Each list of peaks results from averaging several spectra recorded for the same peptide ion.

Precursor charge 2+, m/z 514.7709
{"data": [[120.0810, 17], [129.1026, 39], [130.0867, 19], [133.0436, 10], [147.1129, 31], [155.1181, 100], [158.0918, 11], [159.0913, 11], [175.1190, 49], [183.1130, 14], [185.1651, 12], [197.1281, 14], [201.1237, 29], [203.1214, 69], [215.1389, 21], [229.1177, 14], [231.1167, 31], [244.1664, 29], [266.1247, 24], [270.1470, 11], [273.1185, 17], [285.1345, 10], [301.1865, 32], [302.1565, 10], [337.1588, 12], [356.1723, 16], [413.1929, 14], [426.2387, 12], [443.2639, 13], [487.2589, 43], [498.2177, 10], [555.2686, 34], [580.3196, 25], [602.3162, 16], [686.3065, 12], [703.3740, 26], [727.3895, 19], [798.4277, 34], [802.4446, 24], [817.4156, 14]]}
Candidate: VMAFHQAPK (prob. 0.99)
Formula: C47H73N13O11S
Calculated mass: 1027.5273 Da
Intensity explained: 41%
Cleavages seen: 6 of 8
Species: Escherichia coli
Stretches of unproven order: V1-M2, Q6-A7
Annotated peaks: 147.1129: y1 +K, 244.1664: y2 +P, 443.2639: y4 +QA, 580.3196: y5 +H, 727.3895: y6 +F, 798.4277: y7 +A, 231.1167: b2 +VM, 302.1565: b3 +A, 129.1026: y1-H2O, 130.0867: y1-NH3, 426.2387: y4-NH3, 203.1214: a2, 337.1588: internal HQA, 356.1723: internal AFH, 413.1929: internal FHQ, 120.0810: imm(F)

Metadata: Source organism: Escherichia coli. Fragmented using HCD.